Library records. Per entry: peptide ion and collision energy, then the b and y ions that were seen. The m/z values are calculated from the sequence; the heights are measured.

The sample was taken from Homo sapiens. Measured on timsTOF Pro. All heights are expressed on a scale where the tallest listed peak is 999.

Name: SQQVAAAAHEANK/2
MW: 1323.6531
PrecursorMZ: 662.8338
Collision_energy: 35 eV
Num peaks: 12
344.156 999 b3
443.225 284 b4
461.235 783 y4
514.262 522 b5
585.299 636 b6
598.294 352 y5
669.331 511 y6
740.369 670 y7
811.406 693 y8
882.443 738 y9
981.511 261 y10
1109.570 227 y11

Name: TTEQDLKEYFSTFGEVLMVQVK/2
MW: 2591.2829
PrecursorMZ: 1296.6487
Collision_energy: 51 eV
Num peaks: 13
374.240 888 y3
473.308 999 y4
575.231 204 b5
604.349 906 y5
688.315 370 b6
717.433 185 y6
816.410 555 b7
816.501 574 y7
945.452 666 b8
1002.565 185 y9
1108.516 204 b9
1342.616 426 b11
1484.782 389 y13

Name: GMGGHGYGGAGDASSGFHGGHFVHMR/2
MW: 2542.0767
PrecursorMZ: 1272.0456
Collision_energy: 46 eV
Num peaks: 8
443.218 627 y3
542.287 999 y4
660.256 360 b7
689.355 476 y5
774.299 116 b9
883.436 267 y7
940.457 116 y8
1017.384 302 b12

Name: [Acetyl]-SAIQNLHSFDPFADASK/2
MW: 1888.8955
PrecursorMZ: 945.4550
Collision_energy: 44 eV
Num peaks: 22
234.145 621 y2
305.182 346 y3
314.171 645 b3
420.209 928 y4
442.230 480 b4
491.246 417 y5
556.273 598 b5
638.314 79 y6
669.357 732 b6
735.367 999 y7
806.416 252 b7
850.394 299 y8
893.448 346 b8
997.463 275 y9
1040.516 87 b9
1084.495 322 y10
1155.543 810 b10
1221.553 393 y11
1252.596 315 b11
1334.638 362 y12
1448.680 236 y13
1585.728 228 b14

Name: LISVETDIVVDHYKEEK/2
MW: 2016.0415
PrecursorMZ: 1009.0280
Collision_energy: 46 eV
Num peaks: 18
227.175 633 b2
276.155 366 y2
314.207 999 b3
405.198 425 y3
533.293 722 y4
542.318 564 b5
643.366 99 b6
696.356 425 y5
758.393 485 b7
833.415 485 y6
871.477 277 b8
948.442 603 y7
1047.510 218 y8
1146.579 366 y9
1184.641 99 b11
1259.663 148 y10
1604.780 514 y13
1703.849 99 y14

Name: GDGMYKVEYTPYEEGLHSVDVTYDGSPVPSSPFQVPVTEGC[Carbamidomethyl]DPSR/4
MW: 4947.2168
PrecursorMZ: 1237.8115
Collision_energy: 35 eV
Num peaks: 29
262.151 312 y2
359.204 223 y3
461.190 464 y8++
474.231 250 y4
559.251 990 y10++
608.785 357 y11++
634.261 508 y5
672.814 303 y12++
691.283 357 y6
794.875 535 y14++
820.325 294 y7
838.391 89 y15++
880.387 339 b8
921.373 490 y8
930.433 999 y17++
1028.952 446 b18++
1072.010 268 y20++
1117.494 642 y10
1158.034 241 y22++
1185.533 392 b21++
1216.563 98 y11
1236.057 187 b22++
1239.566 384 y23++
1344.621 98 y12
1403.613 196 b25++
1447.129 277 b26++
1545.190 945 b28++
1637.232 241 b30++
1680.748 187 b31++

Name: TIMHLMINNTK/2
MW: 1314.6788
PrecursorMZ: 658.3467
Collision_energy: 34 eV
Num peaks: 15
248.160 186 y2
362.203 282 y3
476.246 291 y4
483.238 827 b4
589.330 559 y5
596.323 750 b5
720.371 999 y6
727.363 57 b6
833.455 913 y7
840.447 53 b7
954.490 215 b8
970.514 105 y8
1068.533 53 b9
1101.554 220 y9
1169.581 53 b10

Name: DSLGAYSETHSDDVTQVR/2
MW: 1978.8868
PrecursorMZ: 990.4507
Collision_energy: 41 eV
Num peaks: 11
373.172 999 b4
402.246 950 y3
444.209 123 b5
602.362 567 y5
607.272 148 b6
694.304 579 b7
717.389 567 y6
823.347 271 b8
919.448 419 y8
1056.507 555 y9
1157.555 530 y10

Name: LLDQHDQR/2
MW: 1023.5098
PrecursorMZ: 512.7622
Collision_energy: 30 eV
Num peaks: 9
303.178 646 y2
342.202 311 b3
418.204 747 y3
555.263 361 y4
607.320 227 b5
683.322 411 y5
722.347 344 b6
798.349 999 y6
911.433 403 y7

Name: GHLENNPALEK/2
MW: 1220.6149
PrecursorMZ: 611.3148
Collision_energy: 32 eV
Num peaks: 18
195.088 142 b2
276.155 131 y2
308.172 597 b3
389.239 357 y3
437.214 234 b4
460.277 108 y4
551.257 247 b5
557.329 634 y5
665.300 999 b6
671.372 169 y6
762.353 114 b7
785.415 252 y7
833.390 310 b8
914.458 516 y8
946.474 202 b9
1027.542 667 y9
1075.517 104 b10
1164.601 39 y10